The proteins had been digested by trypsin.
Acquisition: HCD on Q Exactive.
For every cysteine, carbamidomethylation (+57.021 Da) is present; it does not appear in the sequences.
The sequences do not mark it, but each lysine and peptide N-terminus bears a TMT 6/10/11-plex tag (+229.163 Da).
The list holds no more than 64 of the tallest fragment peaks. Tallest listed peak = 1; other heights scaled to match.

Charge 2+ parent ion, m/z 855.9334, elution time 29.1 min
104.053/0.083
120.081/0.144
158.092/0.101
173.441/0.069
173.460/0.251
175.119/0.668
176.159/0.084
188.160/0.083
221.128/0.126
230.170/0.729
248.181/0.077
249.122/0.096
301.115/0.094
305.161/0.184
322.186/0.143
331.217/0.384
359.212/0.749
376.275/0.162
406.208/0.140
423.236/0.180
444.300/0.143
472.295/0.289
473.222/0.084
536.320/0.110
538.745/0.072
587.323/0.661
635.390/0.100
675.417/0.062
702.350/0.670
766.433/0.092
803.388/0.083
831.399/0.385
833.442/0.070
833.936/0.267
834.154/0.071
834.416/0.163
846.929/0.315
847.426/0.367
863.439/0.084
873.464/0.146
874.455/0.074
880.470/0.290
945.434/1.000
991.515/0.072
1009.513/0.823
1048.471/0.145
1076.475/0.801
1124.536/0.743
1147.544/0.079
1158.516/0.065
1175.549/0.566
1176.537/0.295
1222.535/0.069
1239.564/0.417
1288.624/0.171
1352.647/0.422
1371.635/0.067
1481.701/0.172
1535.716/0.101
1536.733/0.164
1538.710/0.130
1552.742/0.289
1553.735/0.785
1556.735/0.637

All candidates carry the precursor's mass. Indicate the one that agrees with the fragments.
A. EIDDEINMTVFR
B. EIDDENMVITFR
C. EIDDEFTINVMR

Answer: B, EIDDENMVITFR.

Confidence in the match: 99%
Labelled peaks:
imm(M): 104.053
imm(F): 120.081
y1-NH3: 158.092
y1: 175.119
internal TF-CO: 221.128
cleaved tag: 230.170
internal TF: 249.122
y2-NH3: 305.161
y2: 322.186
a1: 331.217
b1: 359.212
y3-NH3: 406.208
y3: 423.236
a2: 444.300
b2: 472.295
y4: 536.320
b3: 587.323
y5: 635.390
b4: 702.350
y6: 766.433
b5: 831.399
parent-H2O++: 846.929
parent-NH3++: 847.426
y7-NH3: 863.439
y7: 880.470
b6: 945.434
y8: 1009.513
b7: 1076.475
y9: 1124.536
a8: 1147.544
b8-NH3: 1158.516
b8: 1175.549
y10-NH3: 1222.535
y10: 1239.564
b9: 1288.624
y11: 1352.647
b11: 1536.733